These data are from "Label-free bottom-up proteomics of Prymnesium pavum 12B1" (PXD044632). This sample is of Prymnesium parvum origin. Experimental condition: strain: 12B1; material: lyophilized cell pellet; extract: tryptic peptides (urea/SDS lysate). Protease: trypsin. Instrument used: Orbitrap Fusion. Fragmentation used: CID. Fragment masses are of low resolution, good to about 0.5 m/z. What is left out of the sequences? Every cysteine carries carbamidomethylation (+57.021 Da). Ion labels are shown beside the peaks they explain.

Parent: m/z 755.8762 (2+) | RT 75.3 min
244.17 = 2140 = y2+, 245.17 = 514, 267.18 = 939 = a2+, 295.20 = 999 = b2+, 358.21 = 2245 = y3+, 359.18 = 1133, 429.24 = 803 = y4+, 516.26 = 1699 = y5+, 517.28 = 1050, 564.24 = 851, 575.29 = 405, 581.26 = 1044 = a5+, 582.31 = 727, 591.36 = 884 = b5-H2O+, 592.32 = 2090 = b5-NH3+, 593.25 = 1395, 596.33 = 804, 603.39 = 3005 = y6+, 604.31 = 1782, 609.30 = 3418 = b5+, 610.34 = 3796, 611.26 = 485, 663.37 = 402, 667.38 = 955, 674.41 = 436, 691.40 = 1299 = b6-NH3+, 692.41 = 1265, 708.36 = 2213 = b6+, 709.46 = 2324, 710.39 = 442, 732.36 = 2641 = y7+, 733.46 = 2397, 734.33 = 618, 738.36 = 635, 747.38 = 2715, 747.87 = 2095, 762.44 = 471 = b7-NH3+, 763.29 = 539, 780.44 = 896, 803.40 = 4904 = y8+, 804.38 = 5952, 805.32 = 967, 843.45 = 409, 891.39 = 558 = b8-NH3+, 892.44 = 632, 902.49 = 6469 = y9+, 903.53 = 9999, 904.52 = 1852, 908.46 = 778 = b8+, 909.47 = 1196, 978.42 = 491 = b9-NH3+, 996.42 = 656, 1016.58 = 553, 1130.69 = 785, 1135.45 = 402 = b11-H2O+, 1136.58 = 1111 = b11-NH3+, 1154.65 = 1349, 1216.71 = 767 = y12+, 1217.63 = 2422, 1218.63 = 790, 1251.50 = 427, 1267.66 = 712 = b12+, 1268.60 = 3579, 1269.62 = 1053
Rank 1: FFSNIVAESSANPK (confidence 99%)
Modifications: none | Molecular formula: C68H103N17O22 | Monoisotopic mass: 1509.7464 Da | Cleavages seen: 9 of 13 | Protein: Phosphofructokinase domain-containing protein (AB1Y20_004730, A0AB34IYD4) | Organism: Prymnesium parvum | Precursor neutral mass: 1509.738 Da | Residues whose order the peaks leave open: S3-I5, P13-K14